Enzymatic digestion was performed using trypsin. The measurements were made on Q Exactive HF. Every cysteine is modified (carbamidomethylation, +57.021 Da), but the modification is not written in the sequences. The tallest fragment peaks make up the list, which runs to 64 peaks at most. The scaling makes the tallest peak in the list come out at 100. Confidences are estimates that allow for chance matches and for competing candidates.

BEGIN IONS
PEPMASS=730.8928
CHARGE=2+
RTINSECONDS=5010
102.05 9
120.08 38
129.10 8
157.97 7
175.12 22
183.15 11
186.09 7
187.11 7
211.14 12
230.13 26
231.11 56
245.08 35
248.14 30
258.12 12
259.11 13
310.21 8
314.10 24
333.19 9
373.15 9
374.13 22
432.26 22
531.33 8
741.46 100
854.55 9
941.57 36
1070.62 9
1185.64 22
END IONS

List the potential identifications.
QFDESLPLVVTGR, very strong, 99%

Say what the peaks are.
102.05 = immonium E; 120.08 = immonium F; 175.12 = y1; 183.15 = int. LP-CO; 211.14 = int. LP; 245.08 = int. DE; 248.14 = a2; 258.12 = b2-H2O; 259.11 = b2-NH3; 310.21 = int. PLV; 333.19 = y3; 373.15 = b3-H2O; 374.13 = b3-NH3; 432.26 = y4; 531.33 = y5; 741.46 = y7; 854.55 = y8; 941.57 = y9; 1070.62 = y10; 1185.64 = y11